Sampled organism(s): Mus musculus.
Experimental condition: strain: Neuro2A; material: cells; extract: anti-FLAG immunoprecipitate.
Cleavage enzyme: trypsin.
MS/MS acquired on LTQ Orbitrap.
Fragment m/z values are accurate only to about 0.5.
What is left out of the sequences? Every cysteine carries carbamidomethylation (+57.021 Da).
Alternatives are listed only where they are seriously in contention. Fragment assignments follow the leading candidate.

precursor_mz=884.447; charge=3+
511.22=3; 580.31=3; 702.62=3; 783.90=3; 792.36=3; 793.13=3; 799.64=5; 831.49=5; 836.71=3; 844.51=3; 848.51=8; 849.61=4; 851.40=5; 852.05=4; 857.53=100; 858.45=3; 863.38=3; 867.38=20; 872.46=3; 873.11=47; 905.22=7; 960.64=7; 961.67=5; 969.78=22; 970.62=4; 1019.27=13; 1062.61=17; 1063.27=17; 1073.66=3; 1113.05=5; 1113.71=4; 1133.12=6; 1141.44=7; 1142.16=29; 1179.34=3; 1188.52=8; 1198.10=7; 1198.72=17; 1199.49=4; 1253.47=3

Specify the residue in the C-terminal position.
K (lysine).

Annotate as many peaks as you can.
831.49 → y7
1073.66 → y9 +LE
783.90 → y13++
848.51 → y14++ +E
905.22 → y15++ +L
969.78 → y16++ +E
1019.27 → y17++ +V
1062.61 → y18++ +S
1113.05 → y19++ +T
1198.10 → y21++ +LG
511.22 → b5-NH3

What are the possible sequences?
- QQLGTSVELEM(ox)AKM(ox)LEENTNILK 99%

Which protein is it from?
Tropomodulin-3 (Tmod3, Q9JHJ0), residues 295 to 317.